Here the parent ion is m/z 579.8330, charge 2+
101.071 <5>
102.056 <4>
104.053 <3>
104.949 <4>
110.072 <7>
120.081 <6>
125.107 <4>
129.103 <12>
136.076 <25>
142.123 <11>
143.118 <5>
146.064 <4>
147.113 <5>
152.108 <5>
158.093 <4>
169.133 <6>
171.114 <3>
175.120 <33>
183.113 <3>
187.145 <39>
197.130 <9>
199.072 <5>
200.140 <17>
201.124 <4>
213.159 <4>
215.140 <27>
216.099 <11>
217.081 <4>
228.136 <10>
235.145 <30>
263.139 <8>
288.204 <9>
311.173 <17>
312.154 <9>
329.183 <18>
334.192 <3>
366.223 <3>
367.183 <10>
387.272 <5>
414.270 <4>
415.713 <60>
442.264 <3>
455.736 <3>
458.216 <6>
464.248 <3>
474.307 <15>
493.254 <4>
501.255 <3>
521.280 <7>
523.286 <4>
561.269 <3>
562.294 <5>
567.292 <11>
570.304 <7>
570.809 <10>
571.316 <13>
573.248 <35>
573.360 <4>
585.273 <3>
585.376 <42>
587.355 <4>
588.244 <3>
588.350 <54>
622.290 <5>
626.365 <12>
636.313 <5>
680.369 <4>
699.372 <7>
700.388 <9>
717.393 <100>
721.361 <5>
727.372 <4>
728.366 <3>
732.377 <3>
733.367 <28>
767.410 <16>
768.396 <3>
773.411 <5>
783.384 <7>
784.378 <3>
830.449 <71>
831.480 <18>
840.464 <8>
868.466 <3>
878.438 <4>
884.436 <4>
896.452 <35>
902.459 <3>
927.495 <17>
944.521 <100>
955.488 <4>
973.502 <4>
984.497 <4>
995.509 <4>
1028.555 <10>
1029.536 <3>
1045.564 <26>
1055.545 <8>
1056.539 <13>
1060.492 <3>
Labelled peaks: y1 = 175.120, y2 = 288.204, y3 = 387.272, y4 = 474.307, y5 = 588.350, y6 = 717.393, y8 = 944.521, y9 = 1045.564, y9^2 = 523.286, b2 = 215.140, b3 = 329.183, b4 = 442.264, b5 = 571.316, y1-NH3 = 158.093, y8-NH3 = 927.495, y8-NH3^2 = 464.248, b2-H2O = 197.130, b3-H2O = 311.173, b3-NH3 = 312.154, a2 = 187.145, int NL-CO = 200.140, int VI = 213.159, int TN = 216.099, int NL = 228.136, Imm-E = 102.056
Possible sequences:
1. LTNLENSVIR [confident]
Modifications: none
Calculated mass: 1157.6404 Da
Explained intensity: 44%
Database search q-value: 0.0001
From protein: DNA recombination RmuC (DEACI_4032, A0A8S0WA76)
Organism: Acididesulfobacillus acetoxydans
Neutral mass: 1157.651 Da
Residues the ladder does not order: none

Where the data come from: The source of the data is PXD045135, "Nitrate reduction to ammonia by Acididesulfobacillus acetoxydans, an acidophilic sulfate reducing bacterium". The origin of the sample is Acididesulfobacillus acetoxydans. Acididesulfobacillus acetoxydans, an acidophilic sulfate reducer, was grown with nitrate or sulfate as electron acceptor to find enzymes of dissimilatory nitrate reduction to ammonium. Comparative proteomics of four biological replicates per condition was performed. Sample conditions: strain: DSM 29876; material: cells; medium: anoxic basal medium with glycerol and yeast extract; time: mid-exponential phase; treatment: nitrate as electron acceptor (20 mM nitrate). Cleaved with trypsin. Fragmentation: HCD; instrument: Orbitrap Exploris 480.